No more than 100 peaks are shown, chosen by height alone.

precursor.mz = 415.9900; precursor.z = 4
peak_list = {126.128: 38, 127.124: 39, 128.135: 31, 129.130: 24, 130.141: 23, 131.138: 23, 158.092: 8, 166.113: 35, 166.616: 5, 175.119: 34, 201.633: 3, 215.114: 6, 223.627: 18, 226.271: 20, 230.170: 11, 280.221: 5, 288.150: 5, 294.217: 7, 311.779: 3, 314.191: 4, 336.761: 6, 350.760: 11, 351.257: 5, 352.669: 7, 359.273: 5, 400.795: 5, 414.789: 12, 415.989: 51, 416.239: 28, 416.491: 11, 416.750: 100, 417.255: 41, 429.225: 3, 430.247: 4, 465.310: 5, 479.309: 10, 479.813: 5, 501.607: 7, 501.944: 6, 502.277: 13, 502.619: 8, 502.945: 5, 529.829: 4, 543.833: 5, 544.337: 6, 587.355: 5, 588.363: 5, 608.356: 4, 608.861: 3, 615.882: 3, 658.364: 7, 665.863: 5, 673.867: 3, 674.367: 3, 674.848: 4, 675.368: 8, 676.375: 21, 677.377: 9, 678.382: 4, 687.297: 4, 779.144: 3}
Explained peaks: 126.13 is reporter | 127.12 is reporter | 128.14 is reporter | 129.13 is reporter | 130.14 is reporter | 131.14 is reporter | 158.09 is y1-NH3+ | 166.11 is y2++ | 166.62 is y2++ M+1 | 175.12 is y1+ | 215.11 is y3-NH3++ | 223.63 is y3++ | 230.17 is cleaved tag | 288.15 is y4++ | 294.22 is b1++ | 314.19 is y2-NH3+ | 350.76 is b2++ | 352.67 is y5++ | 415.99 is parent++++ | 416.24 is parent++++ M+1 | 416.49 is parent++++ M+2 | 479.31 is b4++ | 479.81 is b4++ M+1 | 543.83 is b5++ | 544.34 is b5++ M+1 | 608.36 is b6++ | 608.86 is b6++ M+1 | 665.86 is b7++ | 687.30 is y5-NH3+
Peptide: (+229.16)-K(+229.16)LQEEEDRR (0.99)
Molecular formula: C64[13C]8H123N19[15N]2O23; Bonds covered: 7 of 8; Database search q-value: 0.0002; Order not shown by the fragments: Q3-E4

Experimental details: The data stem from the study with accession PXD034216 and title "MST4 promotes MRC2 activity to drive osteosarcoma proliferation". The sample is from Homo sapiens. Protein cleavage by trypsin. MS instrument: Orbitrap Fusion | fragmentation: HCD.